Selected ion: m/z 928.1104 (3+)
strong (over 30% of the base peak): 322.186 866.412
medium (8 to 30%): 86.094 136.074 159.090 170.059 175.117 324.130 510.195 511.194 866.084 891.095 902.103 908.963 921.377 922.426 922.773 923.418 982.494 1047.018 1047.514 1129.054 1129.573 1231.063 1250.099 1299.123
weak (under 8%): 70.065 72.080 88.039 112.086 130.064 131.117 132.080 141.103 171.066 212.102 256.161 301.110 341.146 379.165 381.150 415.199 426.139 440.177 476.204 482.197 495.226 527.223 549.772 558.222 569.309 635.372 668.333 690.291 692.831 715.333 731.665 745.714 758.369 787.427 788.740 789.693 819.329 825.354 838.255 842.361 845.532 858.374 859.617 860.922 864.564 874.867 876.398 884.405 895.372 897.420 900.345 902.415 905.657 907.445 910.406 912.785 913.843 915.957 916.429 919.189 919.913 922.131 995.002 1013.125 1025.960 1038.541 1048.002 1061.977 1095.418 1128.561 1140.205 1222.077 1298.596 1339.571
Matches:
  WPGGEYEFENDVVSALTRPPTDFR (fairly high)
PTMs: none; Molecular formula: C126H180N32O40; Cleavages seen: 10 of 23; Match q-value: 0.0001; Protein match: Uncharacterized protein (HFX_1054, I3R3G0); Location: 167-190
Ion assignments: 70.065 = immonium P; 72.080 = immonium V; 86.094 = immonium L/I; 88.039 = immonium D; 112.086 = immonium R-NH3; 136.074 = immonium Y; 159.090 = immonium W; 175.117 = y(1); 212.102 = internal PGG; 322.186 = y(2); 341.146 = internal PGGE; 440.177 = internal YEF; 527.223 = b(5); 690.291 = b(6); 715.333 = y(6)-NH3; 787.427 = y(14)(2+); 819.329 = b(7); 866.084 = y(23)(3+); 908.963 = y(16)(2+); 922.426 = p-NH3(3+); 982.494 = y(17)(2+); 1025.960 = b(18)(2+); 1047.018 = y(18)(2+); 1047.514 = y(18)(2+) iso1; 1128.561 = y(19)(2+); 1222.077 = b(22)-H2O(2+); 1231.063 = b(22)(2+); 1250.099 = y(22)(2+); 1298.596 = y(23)(2+)

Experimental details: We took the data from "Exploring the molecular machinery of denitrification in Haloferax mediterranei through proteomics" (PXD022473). Organism of origin: Haloferax mediterranei ATCC 33500. The sample: strain: R-4 (ATCC 33500); material: membrane fraction (detergent micelles); genotype: wild type; treatment: anaerobic with 50 mM nitrate (denitrifying); time: 6 days anaerobic incubation; medium: 20% salt water with 0.5% yeast extract; extract: Triton X-100 solubilised membrane proteins; method: reversed-phase peptide LC, positive ESI QTOF, Auto MS/MS. Proteolysis was carried out with trypsin. The data were collected using CID fragmentation.